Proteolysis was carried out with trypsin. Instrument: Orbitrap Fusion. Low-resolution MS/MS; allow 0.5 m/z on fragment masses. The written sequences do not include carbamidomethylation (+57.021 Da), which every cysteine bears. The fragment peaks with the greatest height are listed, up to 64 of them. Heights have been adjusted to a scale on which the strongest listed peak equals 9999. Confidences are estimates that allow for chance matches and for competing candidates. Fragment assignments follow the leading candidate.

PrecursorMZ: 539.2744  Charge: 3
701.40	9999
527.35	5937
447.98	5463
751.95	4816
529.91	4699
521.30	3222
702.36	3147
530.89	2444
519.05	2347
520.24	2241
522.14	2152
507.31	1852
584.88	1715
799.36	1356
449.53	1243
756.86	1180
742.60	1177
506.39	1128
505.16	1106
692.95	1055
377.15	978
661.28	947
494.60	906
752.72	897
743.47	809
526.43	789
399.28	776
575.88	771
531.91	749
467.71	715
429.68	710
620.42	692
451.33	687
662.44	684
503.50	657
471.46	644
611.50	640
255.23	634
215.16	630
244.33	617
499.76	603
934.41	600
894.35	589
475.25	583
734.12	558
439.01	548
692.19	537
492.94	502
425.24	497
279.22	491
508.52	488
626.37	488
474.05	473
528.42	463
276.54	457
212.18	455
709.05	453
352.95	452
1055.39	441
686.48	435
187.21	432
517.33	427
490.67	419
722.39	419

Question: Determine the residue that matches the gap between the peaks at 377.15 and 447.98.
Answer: They sit 70.83 apart, and that matches alanine (A) (residue mass 71.04).

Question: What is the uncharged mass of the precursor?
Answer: Neutral mass = 3 × (m/z − 1.00728) = 1614.801 Da.

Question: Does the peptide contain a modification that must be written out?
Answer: No, none.

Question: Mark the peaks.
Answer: y3+ +TTR 377.15, y4+ +A 447.98, y5+ +A 519.05, y7++ +DY 399.28, y8+ +P 894.35, y13++ 701.40, y14++ +T 751.95, b2+ +IT 215.16, b7+ 722.39, b9+ +PD 934.41, b11++ +YA 584.88, y14-H2O++ 742.60

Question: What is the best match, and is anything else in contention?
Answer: ITSVHPSPDYAATTR
Match confidence: confident, 99%

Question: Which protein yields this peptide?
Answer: N-acyl-aliphatic-L-amino acid amidohydrolase (KP509_15G005100, A0A8T2T0R0), residues 42 to 56.

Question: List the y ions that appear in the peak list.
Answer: y3, y4, y5, y7, y8, y13 and y14.